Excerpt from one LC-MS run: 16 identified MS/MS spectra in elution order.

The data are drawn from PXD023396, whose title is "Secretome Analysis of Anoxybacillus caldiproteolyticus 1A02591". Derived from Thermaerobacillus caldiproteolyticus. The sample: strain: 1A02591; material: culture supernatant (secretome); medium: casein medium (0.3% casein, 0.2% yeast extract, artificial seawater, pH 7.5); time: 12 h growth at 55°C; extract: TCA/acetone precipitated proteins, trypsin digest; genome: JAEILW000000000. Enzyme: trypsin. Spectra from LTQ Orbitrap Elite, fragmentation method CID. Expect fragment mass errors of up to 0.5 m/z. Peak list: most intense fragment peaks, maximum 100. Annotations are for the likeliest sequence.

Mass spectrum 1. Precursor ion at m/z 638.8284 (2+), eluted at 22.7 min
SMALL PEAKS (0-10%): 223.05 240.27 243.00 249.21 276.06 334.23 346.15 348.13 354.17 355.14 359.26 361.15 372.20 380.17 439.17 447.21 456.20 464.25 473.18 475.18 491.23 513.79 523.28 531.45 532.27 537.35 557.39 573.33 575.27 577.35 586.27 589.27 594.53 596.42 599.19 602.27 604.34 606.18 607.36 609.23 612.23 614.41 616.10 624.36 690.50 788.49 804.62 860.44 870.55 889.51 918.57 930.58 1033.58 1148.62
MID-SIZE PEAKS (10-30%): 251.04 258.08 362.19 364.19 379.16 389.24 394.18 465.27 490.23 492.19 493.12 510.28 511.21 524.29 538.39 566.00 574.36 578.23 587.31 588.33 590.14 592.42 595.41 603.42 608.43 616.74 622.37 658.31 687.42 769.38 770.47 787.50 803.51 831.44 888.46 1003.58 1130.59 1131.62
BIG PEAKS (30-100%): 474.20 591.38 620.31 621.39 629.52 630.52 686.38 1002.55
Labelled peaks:
359.26: b3
372.20: y3-NH3
389.24: y3
456.20: b4-H2O
473.18: y4-NH3
474.20: b4
475.18: b4 13C
490.23: y4
573.33: y5-H2O
574.36: y5-NH3
575.27: y5-NH3 13C
587.31: b5
591.38: y5
592.42: y5 13C
595.41: y10++
629.52: p-H2O++
686.38: b6
687.42: b6 13C
690.50: y6
769.38: b7-H2O
770.47: b7-H2O 13C
787.50: b7
788.49: b7 13C
803.51: y7
804.62: y7 13C
860.44: a8
870.55: b8-H2O
888.46: b8
889.51: b8 13C
918.57: y8
1002.55: b9
1003.58: b9 13C
1033.58: y9
1130.59: b10
1131.62: b10 13C
Best match: SRDDLVTTNQK
Confidence: near certain, 99%
Alternatives: n/a

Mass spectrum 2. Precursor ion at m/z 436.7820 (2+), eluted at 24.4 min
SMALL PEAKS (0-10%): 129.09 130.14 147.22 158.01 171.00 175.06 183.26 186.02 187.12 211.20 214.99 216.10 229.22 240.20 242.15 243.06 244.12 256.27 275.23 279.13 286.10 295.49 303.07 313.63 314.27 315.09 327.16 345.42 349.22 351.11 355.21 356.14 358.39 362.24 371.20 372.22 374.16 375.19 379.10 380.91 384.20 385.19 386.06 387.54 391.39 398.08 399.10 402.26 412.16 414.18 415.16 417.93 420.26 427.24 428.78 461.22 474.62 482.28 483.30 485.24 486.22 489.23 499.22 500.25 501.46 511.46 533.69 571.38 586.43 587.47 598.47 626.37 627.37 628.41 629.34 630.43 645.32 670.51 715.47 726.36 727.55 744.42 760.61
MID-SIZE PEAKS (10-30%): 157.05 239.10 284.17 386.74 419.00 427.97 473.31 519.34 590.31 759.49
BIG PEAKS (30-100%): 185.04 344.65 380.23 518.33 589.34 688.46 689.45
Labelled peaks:
129.09: y1-H2O
157.05: a2
185.04: b2
256.27: a3
275.23: y2
284.17: b3
344.65: y7++
355.21: b4
356.14: b4 13C
362.24: y3
380.23: y8++
412.16: b5
427.97: p-H2O++
461.22: y4
500.25: y5-H2O
518.33: y5
519.34: y5 13C
571.38: y6-H2O
589.34: y6
590.31: y6 13C
688.46: y7
689.45: y7 13C
726.36: b8
727.55: b8 13C
759.49: y8
760.61: y8 13C
Best match: IAVAGVSKK
Confidence: near certain, 99%
Alternatives: n/a

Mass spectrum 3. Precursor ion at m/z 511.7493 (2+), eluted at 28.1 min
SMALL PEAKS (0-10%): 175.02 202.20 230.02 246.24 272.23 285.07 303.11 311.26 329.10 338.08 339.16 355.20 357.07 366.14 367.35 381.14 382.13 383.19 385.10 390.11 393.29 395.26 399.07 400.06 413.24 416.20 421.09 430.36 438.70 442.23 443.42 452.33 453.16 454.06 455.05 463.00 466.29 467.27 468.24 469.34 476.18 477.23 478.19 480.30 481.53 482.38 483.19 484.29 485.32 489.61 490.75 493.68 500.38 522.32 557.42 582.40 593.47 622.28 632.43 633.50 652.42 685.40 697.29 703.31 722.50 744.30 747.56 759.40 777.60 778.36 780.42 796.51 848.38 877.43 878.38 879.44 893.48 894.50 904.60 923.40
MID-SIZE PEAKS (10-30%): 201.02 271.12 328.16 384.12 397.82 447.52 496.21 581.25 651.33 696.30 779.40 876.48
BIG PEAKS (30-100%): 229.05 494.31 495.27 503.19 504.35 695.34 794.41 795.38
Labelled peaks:
175.02: y1
201.02: a2
229.05: b2
303.11: y2
328.16: b3
397.82: y6++
442.23: b4
466.29: y3
503.19: p-H2O++
581.25: y4
582.40: y4 13C
695.34: y5
696.30: y5 13C
703.31: b6-NH3
794.41: y6
795.38: y6 13C
848.38: b7
923.40: y7
Best match: VEVNN[Deamidated]YQR
Confidence: near certain, 98%
Alternatives: n/a

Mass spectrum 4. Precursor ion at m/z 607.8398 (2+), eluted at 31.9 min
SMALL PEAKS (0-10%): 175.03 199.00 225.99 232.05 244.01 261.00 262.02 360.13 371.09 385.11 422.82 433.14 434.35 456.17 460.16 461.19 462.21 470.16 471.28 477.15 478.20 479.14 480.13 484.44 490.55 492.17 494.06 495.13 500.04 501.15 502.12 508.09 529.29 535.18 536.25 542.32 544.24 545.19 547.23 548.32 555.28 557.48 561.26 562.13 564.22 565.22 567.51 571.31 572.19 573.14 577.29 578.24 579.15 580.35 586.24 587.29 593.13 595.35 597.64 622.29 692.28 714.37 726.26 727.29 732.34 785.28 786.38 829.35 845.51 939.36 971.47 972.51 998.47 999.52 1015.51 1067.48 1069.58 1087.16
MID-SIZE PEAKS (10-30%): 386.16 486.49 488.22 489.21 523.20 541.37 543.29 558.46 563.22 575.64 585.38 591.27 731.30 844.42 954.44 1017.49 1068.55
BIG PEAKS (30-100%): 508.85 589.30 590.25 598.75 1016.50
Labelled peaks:
199.00: b2
261.00: y2
360.13: y3
371.09: b4
488.22: y4
508.85: y9++
558.46: y10++
598.75: p-H2O++
727.29: b7
731.30: y6
732.34: y6 13C
844.42: y7
845.51: y7 13C
954.44: b9
998.47: y9-H2O
1016.50: y9
1017.49: y9 13C
1068.55: b10
1069.58: b10 13C
Best match: VVGN[Deamidated]LQDKVNK
Confidence: near certain, 98%
Alternatives: n/a

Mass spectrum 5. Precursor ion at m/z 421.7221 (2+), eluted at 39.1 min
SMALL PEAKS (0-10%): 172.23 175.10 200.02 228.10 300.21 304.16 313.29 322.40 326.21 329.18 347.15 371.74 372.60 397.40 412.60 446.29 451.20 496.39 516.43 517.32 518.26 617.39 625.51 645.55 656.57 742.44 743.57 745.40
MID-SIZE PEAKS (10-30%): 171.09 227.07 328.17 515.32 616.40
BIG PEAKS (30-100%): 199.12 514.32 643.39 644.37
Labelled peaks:
175.10: y1
199.12: a2
227.07: b2
326.21: b3
347.15: y3
446.29: y4
496.39: b5
517.32: y5
518.26: y5 13C
616.40: y6
617.39: y6 13C
745.40: y7
Best match: PEVAVGDR
Confidence: near certain, 99%
Alternatives: n/a

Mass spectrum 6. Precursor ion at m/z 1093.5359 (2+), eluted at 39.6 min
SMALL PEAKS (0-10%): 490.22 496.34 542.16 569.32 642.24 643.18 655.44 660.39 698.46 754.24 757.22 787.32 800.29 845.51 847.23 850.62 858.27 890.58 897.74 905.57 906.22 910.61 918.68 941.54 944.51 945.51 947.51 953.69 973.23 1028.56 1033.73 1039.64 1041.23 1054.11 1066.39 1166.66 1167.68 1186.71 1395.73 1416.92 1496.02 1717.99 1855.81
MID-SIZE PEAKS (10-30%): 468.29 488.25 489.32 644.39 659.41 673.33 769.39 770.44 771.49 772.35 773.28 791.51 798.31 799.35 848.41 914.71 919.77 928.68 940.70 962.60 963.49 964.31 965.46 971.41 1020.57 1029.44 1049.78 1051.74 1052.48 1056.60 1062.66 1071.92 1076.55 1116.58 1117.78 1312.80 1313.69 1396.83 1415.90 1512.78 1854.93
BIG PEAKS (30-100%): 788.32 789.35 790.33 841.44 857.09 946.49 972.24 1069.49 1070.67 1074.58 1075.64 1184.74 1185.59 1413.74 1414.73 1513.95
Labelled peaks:
468.29: y4
569.32: y5
644.39: b12++
673.33: b6
698.46: y13-H2O++
769.39: y7
845.51: a8
857.09: y16++
914.71: y17++
972.24: y18++
1069.49: y10
1070.67: y10 13C
1116.58: b10
1117.78: b10 13C
1184.74: y11
1185.59: y11 13C
1312.80: y12
1313.69: y12 13C
1395.73: y13-H2O
1413.74: y13
1414.73: y13 13C
1512.78: y14
1513.95: y14 13C
1717.99: b16
1854.93: b17
1855.81: b17 13C
Best match: IEDDTVVTKDGNESLTHSPK picked at isotope +1
Confidence: near certain, 99%
Alternatives: n/a

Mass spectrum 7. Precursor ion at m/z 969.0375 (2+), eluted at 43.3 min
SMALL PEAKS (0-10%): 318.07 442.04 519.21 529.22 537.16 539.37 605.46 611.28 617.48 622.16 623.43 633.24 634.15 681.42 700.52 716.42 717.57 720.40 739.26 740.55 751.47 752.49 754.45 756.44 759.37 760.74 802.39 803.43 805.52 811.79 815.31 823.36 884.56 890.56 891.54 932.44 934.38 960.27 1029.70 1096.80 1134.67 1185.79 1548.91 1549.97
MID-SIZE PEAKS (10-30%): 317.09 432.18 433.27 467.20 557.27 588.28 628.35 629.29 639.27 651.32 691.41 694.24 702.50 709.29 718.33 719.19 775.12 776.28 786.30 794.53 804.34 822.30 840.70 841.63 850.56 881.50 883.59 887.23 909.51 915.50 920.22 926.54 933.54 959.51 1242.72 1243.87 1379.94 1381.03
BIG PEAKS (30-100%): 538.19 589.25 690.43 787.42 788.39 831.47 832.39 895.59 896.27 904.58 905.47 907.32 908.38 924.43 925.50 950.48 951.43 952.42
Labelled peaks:
442.04: b5
529.22: a6
557.27: b6
622.16: y11++
628.35: y5-H2O
629.29: y5-NH3
690.43: y12++
694.24: b7
751.47: b8
802.39: y6
831.47: b16++
883.59: y16++
895.59: b17++
907.32: b10
915.50: y7
959.51: p-H2O++
1029.70: y8
1134.67: b12
1185.79: y10
1242.72: y11
1243.87: y11 13C
1379.94: y12
1381.03: y12 13C
1548.91: b15
Best match: VAIASDHGGVNIREEIKK picked at isotope +1
Confidence: near certain, 99%
Alternatives: n/a

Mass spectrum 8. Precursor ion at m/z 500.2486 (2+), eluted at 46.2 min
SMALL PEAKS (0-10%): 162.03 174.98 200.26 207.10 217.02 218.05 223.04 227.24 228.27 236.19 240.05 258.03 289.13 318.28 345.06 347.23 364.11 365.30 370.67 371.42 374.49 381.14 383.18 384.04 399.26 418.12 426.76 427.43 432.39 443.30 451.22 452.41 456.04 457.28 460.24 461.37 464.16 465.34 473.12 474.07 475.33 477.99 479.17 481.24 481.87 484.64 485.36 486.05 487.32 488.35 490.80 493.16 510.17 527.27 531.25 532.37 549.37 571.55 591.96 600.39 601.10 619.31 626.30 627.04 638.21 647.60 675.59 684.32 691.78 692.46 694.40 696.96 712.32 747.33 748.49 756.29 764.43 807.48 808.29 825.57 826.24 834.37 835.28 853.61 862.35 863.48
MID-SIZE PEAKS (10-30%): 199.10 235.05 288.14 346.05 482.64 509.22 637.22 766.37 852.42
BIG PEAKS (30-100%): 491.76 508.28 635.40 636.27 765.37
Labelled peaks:
174.98: y1
207.10: a2
217.02: b2-H2O
235.05: b2
288.14: y2
346.05: b3-H2O
364.11: b3
365.30: b3 13C
383.18: y6++
451.22: y3
452.41: y3 13C
474.07: b4-H2O
508.28: y4
509.22: y4 13C
636.27: y5
637.22: y5 13C
712.32: b6
765.37: y6
766.37: y6 13C
834.37: y7-H2O
852.42: y7
853.61: y7 13C
Best match: FSEQGYIR
Confidence: near certain, 99%
Alternatives: n/a

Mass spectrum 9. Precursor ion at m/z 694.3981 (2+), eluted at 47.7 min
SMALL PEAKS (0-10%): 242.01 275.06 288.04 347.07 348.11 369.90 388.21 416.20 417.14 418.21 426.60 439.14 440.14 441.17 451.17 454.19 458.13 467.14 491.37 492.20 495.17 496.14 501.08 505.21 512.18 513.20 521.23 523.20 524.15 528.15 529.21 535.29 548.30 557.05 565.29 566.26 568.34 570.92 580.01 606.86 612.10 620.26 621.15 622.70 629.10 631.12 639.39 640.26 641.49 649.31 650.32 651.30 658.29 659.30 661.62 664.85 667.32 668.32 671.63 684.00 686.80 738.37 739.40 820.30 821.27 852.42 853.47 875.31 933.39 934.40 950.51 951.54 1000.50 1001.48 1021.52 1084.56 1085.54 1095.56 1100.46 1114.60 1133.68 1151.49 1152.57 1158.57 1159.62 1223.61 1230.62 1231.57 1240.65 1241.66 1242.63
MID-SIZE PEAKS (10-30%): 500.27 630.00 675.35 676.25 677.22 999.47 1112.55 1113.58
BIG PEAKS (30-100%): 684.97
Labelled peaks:
275.06: y2
454.19: b4
500.27: b9++
535.29: y4
650.32: b6-NH3
667.32: b6
668.32: b6 13C
684.97: p-H2O++
738.37: b7
739.40: b7 13C
852.42: b8
853.47: b8 13C
999.47: b9
1000.50: b9 13C
1084.56: a10
1095.56: b10-NH3
1112.55: b10
1113.58: b10 13C
1230.62: y11
1231.57: y11 13C
1240.65: b11
1241.66: b11 13C
Best match: RPAENVANFLKK picked at isotope +1
Confidence: near certain, 99%
Alternatives: n/a

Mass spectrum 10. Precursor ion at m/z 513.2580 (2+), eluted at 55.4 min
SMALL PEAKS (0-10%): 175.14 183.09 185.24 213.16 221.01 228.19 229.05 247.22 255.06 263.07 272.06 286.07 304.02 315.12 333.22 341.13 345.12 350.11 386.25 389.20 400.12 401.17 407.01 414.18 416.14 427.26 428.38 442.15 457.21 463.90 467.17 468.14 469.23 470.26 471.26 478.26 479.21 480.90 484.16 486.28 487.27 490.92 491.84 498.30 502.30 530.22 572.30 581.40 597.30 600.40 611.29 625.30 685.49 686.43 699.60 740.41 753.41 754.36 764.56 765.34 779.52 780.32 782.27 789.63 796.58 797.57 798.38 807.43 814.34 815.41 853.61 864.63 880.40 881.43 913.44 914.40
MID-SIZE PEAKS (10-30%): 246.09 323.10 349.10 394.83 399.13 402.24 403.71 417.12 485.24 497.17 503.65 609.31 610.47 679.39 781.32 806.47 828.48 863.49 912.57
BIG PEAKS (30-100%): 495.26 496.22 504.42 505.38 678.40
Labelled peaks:
175.14: y1
229.05: b2
286.07: b3
315.12: y3-H2O
333.22: y3
399.13: b4-H2O or y7++
417.12: b4
478.26: y4-H2O
496.22: y4
497.17: y4 13C
504.42: p-H2O++
530.22: b5
609.31: y5
610.47: y5 13C
740.41: y6
912.57: y8
913.44: y8 13C
Best match: IN[Deamidated]GMIYTGR
Confidence: near certain, 99%
Alternatives: n/a

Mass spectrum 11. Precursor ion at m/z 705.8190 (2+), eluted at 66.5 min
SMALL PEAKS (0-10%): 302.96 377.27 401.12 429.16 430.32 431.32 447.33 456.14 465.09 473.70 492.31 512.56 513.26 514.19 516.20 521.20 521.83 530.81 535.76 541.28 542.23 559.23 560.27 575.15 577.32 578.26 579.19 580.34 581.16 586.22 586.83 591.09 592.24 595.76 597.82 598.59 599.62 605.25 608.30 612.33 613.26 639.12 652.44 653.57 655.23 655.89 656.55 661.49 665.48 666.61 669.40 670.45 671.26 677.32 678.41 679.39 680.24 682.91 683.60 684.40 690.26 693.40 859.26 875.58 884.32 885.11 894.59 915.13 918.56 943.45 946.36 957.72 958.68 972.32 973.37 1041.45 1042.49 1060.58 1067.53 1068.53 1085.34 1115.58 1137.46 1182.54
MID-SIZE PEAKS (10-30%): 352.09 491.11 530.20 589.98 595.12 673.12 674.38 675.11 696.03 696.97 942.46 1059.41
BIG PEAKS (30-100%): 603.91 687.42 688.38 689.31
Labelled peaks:
352.09: y2
530.20: b11++
592.24: y11++
603.91: b12++
608.30: b7
696.97: p-H2O++
859.26: b9
946.36: b10
1041.45: b11-H2O
1042.49: b11-NH3
1059.41: b11
1060.58: b11 13C
1182.54: y11
Best match: NNGGGHANHSLFW
Confidence: near certain, 99%
Alternatives: n/a

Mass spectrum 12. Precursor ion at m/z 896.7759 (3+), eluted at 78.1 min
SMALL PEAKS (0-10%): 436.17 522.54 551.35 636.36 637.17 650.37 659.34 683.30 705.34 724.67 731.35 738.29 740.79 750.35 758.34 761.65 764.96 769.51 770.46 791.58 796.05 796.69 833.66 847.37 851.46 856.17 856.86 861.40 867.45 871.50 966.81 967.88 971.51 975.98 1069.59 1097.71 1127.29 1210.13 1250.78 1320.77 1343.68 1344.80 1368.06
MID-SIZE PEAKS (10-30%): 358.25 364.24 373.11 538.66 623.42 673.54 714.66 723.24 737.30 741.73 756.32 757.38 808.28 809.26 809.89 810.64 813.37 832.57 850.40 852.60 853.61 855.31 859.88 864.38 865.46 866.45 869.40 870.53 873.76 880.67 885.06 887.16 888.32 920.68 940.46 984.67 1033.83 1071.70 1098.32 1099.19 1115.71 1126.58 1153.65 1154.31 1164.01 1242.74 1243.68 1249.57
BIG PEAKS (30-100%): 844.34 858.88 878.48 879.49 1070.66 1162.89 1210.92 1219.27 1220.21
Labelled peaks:
364.24: b3
436.17: y3
551.35: y4
650.37: y5
737.30: b6
738.29: b6 13C
740.79: y13++
769.51: y21-H2O+++
791.58: y14++
808.28: b7
850.40: y7
851.46: y7 13C
858.88: y23+++
865.46: b8
940.46: y17++
975.98: y18++
1033.83: y19++
1070.66: y9
1071.70: y9 13C
1098.32: y20++
1126.58: b21++
1162.89: y21++
1219.27: y22++
1242.74: y11
1243.68: y11 13C
1343.68: y12
1344.80: b12
Best match: IHLEEDAGKLTHTGDGYSLVDFNR picked at isotope +1
Confidence: near certain, 99%
Alternatives: n/a

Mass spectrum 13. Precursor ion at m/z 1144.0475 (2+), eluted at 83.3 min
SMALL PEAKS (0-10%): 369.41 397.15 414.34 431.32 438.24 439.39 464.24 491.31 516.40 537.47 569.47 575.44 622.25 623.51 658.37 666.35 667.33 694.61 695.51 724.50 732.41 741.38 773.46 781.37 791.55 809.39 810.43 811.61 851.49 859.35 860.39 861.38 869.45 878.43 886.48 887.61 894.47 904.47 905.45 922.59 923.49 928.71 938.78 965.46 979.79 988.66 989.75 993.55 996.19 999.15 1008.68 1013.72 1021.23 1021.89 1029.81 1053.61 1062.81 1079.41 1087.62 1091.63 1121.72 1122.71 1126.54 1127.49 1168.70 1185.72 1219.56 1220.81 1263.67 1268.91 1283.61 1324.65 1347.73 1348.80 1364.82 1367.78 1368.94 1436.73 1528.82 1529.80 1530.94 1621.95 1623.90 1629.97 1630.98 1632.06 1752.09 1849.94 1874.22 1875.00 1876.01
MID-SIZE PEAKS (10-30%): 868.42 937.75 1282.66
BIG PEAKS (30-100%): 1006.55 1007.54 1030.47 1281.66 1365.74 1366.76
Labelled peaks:
438.24: y3
537.47: y4
666.35: y5
667.33: y5 13C
741.38: b7-H2O
904.47: b8-H2O
922.59: b8
923.49: b8 13C
937.75: y15++
988.66: y8-H2O
1006.55: y8
1007.54: y8 13C
1030.47: y17++
1087.62: y18++
1121.72: y9
1122.71: y9 13C
1263.67: b11-H2O
1281.66: b11
1282.66: b11 13C
1347.73: y11-H2O
1348.80: y11-NH3
1365.74: y11
1366.76: y11 13C
1528.82: y12
1529.80: y12 13C
1621.95: b14
1629.97: y13
1630.98: y13 13C
1849.94: b16
Best match: IN[Deamidated]GQPFTYPFDPKDEVYQK
Confidence: very likely, 85%
Alternatives: INGQ[Deamidated]PFTYPFDPKDEVYQK (long shot, 5%)
Same sequence; the site is what is uncertain.

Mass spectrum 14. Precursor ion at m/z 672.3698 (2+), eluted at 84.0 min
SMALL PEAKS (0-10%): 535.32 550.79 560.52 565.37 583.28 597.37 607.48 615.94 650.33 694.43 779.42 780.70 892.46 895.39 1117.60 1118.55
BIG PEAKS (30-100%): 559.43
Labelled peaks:
535.32: y5
559.43: y10++
565.37: b5
650.33: y6
694.43: b6
779.42: y7
892.46: y8
1117.60: y10
1118.55: y10 13C
Best match: ILPQLEN[Deamidated]GVGFR
Confidence: near certain, 98%
Alternatives: n/a

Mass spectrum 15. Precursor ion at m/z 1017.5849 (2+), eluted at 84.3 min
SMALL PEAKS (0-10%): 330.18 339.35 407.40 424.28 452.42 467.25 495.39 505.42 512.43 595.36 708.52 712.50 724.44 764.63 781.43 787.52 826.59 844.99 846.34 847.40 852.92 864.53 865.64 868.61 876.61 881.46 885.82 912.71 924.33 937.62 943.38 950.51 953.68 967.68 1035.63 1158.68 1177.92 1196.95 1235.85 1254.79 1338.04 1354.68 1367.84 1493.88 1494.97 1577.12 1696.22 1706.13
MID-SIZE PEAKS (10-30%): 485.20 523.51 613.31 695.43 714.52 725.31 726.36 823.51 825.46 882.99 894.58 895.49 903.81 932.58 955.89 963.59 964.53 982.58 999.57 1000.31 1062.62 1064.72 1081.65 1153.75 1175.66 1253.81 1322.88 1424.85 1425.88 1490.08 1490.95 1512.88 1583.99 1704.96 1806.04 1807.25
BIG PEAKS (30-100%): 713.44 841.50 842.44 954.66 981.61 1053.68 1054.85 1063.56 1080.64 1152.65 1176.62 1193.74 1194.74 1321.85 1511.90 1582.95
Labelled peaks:
330.18: y3
339.35: b4
424.28: a5
452.42: b5
495.39: a6
505.42: b6-H2O
523.51: b6
695.43: y7-H2O
713.44: y7
714.52: y7 13C
781.43: b9
823.51: y8-H2O
841.50: y8
842.44: y8 13C
864.53: b10-H2O
903.81: b19++
932.58: y19++
937.62: y9-NH3
953.68: a11
954.66: y9
963.59: b11-H2O
981.61: b11
982.58: b11 13C
1035.63: y10-H2O
1053.68: y10
1054.85: y10 13C
1062.62: b12-H2O
1080.64: b12
1081.65: b12 13C
1152.65: y11
1153.75: y11 13C
1175.66: b13-H2O
1193.74: b13
1194.74: b13 13C
1235.85: y12-H2O
1253.81: y12
1254.79: y12 13C
1321.85: b14
1322.88: b14 13C
1367.84: y13
1424.85: y14
1425.88: y14 13C
1493.88: y15-H2O
1511.90: y15
1512.88: y15 13C
1582.95: y16
1583.99: y16 13C
1704.96: b18
1706.13: b18 13C
1806.04: b19
Best match: LGPAIASGNTVVLKPASQTPL
Confidence: near certain, 99%
Alternatives: n/a

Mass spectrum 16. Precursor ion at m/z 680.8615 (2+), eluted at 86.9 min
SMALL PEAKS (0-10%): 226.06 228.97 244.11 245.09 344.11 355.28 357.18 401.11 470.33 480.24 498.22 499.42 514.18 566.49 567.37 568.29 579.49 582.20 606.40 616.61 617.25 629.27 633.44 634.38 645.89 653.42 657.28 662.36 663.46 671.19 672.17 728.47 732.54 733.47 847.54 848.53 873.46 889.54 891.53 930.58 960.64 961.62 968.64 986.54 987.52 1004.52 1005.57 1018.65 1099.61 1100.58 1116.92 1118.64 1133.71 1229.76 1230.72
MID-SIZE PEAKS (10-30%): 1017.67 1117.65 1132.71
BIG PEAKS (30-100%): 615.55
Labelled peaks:
244.11: y2
344.11: b3
357.18: y3
470.33: y4
514.18: b5
615.55: y11++
629.27: b6
633.44: y5
634.38: y5 13C
672.17: p-H2O++
728.47: b7
732.54: y6
733.47: y6 13C
847.54: y7
848.53: y7 13C
960.64: y8
961.62: y8 13C
986.54: b9-H2O
1004.52: b9
1005.57: b9 13C
1017.67: y9
1018.65: y9 13C
1117.65: b10
1118.64: b10 13C
1132.71: y10
1133.71: y10 13C
1229.76: y11
1230.72: y11 13C
Best match: MPN[Deamidated]GLDVYILPK
Confidence: near certain, 99%
Alternatives: n/a